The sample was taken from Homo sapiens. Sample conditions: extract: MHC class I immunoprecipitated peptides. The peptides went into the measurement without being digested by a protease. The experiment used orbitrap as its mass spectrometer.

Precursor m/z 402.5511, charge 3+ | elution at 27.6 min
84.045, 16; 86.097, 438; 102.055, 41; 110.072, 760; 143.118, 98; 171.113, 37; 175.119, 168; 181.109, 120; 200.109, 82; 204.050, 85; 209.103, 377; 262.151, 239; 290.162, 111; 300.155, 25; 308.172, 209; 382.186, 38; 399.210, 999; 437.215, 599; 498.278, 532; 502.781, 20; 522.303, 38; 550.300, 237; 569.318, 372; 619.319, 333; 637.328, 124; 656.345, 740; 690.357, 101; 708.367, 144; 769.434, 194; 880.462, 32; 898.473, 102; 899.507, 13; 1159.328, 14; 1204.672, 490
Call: HAVEISAVHSR (secure, 99%)
Calculated mass: 1204.6313 Da | Error: +0.2 ppm | Matched intensity: 92% | Backbone bonds with an ion: 9 of 10 | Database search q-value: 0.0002 | Source protein: Tudor-interacting repair regulator protein (NUDT16L1, Q9BRJ7) | Residues whose order the peaks leave open: H1-A2
Fragment assignments: 399.210 is y3; 110.072 is imm(H); 656.345 is y6; 437.215 is b4; 498.278 is y4; 86.097 is imm(L/I); 209.103 is b2; 569.318 is y5; 619.319 is b6-H2O; 262.151 is y2; 550.300 is b5; 308.172 is b3; 769.434 is y7; 175.119 is y1; 708.367 is b7; 637.328 is b6; 181.109 is a2; 290.162 is b3-H2O; 898.473 is y8; 690.357 is b7-H2O; 143.118 is AV-CO internal; 200.109 is y3^2; 102.055 is imm(E); 522.303 is a5; 382.186 is y3-NH3; 171.113 is AV internal; 880.462 is y8-H2O; 300.155 is AVE internal; 84.045 is imm(E-H2O)